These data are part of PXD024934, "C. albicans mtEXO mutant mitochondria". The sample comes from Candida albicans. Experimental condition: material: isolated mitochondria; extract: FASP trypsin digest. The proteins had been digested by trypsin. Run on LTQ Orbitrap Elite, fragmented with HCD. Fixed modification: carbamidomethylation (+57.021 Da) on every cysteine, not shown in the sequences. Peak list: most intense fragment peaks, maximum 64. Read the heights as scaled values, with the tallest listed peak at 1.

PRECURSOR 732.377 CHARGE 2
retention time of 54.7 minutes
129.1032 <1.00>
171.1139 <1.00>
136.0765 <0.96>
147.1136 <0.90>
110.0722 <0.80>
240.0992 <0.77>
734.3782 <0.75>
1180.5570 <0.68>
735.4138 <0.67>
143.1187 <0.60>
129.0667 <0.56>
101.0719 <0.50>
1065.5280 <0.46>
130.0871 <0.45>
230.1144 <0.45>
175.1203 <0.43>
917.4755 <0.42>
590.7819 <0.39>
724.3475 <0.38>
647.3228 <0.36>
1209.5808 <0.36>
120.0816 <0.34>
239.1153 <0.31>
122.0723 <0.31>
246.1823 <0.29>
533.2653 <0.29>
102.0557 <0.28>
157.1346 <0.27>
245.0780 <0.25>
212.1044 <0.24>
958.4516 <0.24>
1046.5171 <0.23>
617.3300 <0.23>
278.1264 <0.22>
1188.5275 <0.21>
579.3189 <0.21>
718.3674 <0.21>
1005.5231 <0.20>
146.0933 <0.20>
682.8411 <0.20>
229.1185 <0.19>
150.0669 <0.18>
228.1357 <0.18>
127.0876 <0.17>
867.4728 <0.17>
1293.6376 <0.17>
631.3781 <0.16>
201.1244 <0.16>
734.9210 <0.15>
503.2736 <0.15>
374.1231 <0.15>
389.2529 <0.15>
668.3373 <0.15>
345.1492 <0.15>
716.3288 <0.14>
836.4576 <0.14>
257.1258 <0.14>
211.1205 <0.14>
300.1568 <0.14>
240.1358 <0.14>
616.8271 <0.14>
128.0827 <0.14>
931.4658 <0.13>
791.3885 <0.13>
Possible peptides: {"VAIDGGDEKGEFVK": "99%"}
PTMs: none; Intensity explained: 37%; Measured neutral mass: 1462.739 Da
Explained peaks:
102.06: E immonium
120.08: F immonium
129.10: y1-H2O
130.09: y1-NH3
143.12: a2
147.11: y1
171.11: b2
246.18: y2
300.16: AID internal
533.27: y10++
579.32: y5
590.78: y11++
647.32: y12++
682.84: y13++
836.46: y7
1065.53: y10
1180.56: y11
1293.64: y12